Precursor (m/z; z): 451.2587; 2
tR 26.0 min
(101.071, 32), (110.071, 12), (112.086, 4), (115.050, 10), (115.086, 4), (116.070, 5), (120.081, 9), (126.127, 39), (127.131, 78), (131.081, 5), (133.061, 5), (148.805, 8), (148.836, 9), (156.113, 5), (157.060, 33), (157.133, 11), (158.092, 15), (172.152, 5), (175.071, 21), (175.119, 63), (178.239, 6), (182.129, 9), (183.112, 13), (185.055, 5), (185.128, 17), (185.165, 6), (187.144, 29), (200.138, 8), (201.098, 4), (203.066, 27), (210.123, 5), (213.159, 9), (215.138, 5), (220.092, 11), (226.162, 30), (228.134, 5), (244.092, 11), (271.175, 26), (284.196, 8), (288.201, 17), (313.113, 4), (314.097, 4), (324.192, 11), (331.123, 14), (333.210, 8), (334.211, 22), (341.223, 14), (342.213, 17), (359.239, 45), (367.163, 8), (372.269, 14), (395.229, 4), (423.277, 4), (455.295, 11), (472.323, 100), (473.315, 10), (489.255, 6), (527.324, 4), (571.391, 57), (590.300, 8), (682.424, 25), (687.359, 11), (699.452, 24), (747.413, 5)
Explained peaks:
* 101.071 = immonium Q
* 112.086 = immonium R-NH3
* 157.133 = internal LA-CO
* 158.092 = y1-NH3
* 175.071 = a2
* 175.119 = y1
* 185.055 = b2-H2O
* 185.128 = internal LA
* 185.165 = internal VL-CO
* 200.138 = internal QV-CO
* 203.066 = b2
* 213.159 = internal VL
* 228.134 = internal QV
* 244.092 = internal DQ
* 271.175 = y2-NH3
* 284.196 = internal VLA
* 288.201 = y2
* 313.113 = b3-H2O
* 314.097 = b3-NH3
* 331.123 = b3
* 342.213 = y3-NH3
* 359.239 = y3
* 455.295 = y4-NH3
* 472.323 = y4
* 571.391 = y5
* 682.424 = y6-NH3
* 699.452 = y6
Putative peptide: SDQVLALR
Conf.: very strong, 99%
Modifications: none
Molecular formula: C38H68N12O13
Calculated monoisotopic mass: 900.5029 Da
Precursor mass error: -0.0 ppm
Backbone bonds with an ion: 6 of 7
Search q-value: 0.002
Protein: alanine--glyoxylate transaminase (KCV87_09485, A0AA45R5W7)
Protein's organism: Actinosynnema pretiosum
Measured neutral mass: 900.503 Da
Order not fixed by the main ion series: S1-D2

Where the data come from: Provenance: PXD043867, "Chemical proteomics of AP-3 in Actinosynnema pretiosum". Source species: Actinosynnema pretiosum. Sample details: strain: ATCC 31280; material: mycelium cell lysate; genotype: wild type; extract: photoaffinity probe pull-down, streptavidin enrichment; tmt mix: dead-YNE control probe (126) and QG-YNE AP-3 probe (127). Digestion enzyme: trypsin. Instrument: Orbitrap Fusion Lumos; fragmentation: HCD.